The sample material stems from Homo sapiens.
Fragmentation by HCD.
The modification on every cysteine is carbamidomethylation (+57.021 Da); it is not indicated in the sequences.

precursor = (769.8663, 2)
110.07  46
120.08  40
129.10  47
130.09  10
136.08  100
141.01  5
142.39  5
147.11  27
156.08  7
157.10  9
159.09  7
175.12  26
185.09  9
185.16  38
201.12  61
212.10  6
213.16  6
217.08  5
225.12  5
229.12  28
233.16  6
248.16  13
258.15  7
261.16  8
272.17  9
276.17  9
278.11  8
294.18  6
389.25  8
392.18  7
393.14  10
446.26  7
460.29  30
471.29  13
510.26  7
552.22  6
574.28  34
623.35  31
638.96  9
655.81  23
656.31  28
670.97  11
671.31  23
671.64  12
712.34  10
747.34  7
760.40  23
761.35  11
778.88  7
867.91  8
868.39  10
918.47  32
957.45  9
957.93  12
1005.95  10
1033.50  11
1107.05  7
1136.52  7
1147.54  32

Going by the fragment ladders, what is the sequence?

The precursor at m/z 769.8663, charge 2+, has a neutral mass of 1537.718 Da.

The y-ion series, read from the C-terminus, with a start of 19.018 (water plus a proton):
y1 175.12: +156.10 = R
y2 276.17: +101.05 = T
y3 389.25: +113.08 = L/I
y4 460.29: +71.04 = A
y5 623.35: +163.06 = Y
y6 760.40: +137.05 = H
y8 918.47: +158.07 = a gap, perhaps A + S, or G + T
y9 1033.50: +115.03 = D
y10 1147.54: +114.04 = N
From the last y ion to the whole peptide (MH+): 391.19 = a stretch that the mass alone does not identify

b series (read from the N-terminus; start 1.007, a proton):
b2 229.12: +228.11 = a gap, perhaps D + L/I, or E + V, or M + P
b3 392.18: +163.06 = Y

That gives [228.11 Da]YND[158.07 Da]HYALTR; these steps do not settle the rest. Read L as L or I.

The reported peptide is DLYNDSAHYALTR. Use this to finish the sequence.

228.11 = DL (calculated 228.111)
158.07 = SA (calculated 158.069)
Whole peptide: calculated 1537.716 Da, measured 1537.718.

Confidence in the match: 99%
Assignments:
- 110.07: H immonium
- 136.08: Y immonium
- 175.12: y1
- 201.12: a2
- 229.12: b2
- 276.17: y2
- 278.11: int YN
- 389.25: y3
- 392.18: b3
- 393.14: int YND
- 460.29: y4
- 574.28: y10(2+)
- 623.35: y5
- 655.81: y11(2+)
- 656.31: y11(2+) M+1
- 712.34: y12(2+)
- 760.40: y6
- 761.35: precursor-NH3(2+)
- 918.47: y8
- 1033.50: y9
- 1147.54: y10